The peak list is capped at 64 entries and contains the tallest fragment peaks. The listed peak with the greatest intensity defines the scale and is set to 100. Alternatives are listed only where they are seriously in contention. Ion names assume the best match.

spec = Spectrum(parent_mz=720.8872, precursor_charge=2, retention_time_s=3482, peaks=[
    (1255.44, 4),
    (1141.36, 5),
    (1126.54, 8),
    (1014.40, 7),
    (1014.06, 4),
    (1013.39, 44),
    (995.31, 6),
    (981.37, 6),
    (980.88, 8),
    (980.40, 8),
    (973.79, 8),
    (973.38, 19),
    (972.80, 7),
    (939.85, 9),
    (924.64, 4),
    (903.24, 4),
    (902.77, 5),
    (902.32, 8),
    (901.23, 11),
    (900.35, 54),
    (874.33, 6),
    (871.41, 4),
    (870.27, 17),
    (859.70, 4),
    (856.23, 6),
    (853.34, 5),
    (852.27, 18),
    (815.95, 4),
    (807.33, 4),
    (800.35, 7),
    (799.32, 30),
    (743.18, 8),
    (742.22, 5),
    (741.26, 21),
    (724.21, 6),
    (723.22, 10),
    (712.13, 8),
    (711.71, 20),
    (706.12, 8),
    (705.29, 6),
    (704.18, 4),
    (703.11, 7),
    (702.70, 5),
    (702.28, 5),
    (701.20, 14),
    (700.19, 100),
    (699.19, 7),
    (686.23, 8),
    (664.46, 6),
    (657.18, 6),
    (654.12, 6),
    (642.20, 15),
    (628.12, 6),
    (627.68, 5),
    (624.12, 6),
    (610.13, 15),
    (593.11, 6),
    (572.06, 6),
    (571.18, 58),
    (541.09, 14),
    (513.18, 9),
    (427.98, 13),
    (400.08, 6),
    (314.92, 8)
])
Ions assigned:
  571.18 y_5
  700.19 y_6
  799.32 y_7
  900.35 y_8
  1013.39 y_9
  1126.54 y_10
  1255.44 y_11
  314.92 b_3
  427.98 b_4
  541.09 b_5
  642.20 b_6
  741.26 b_7
  870.27 b_8
  995.31 y_9-H2O
  624.12 b_6-H2O
  723.22 b_7-H2O
  852.27 b_8-H2O
  513.18 a_5
  711.71 parent-H2O 2+
  572.06 y_5 isotope
  701.20 y_6 isotope
  742.22 b_7 isotope
  800.35 y_7 isotope
  871.41 b_8 isotope
  901.23 y_8 isotope
Top hit: GQEILTVEPEGIR (near certain, 99%)
Elemental formula: C62H105N17O22 | Precursor mass error: -1.5 ppm | Intensity explained: 66% | Backbone bonds with an ion: 7 of 12 | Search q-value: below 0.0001 | Measured neutral mass: 1439.760 Da | Stretches of unproven order: G1-Q2, P9-R13

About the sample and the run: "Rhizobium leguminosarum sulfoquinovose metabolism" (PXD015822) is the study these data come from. Sample organism: Rhizobium cf. leguminosarum. Recorded for this sample: material: whole cell lysate; treatment: sulfoquinovose. Proteolysis: trypsin. Acquired on LTQ Orbitrap Elite with CID. The fragment scans are low resolution (about ±0.5 m/z).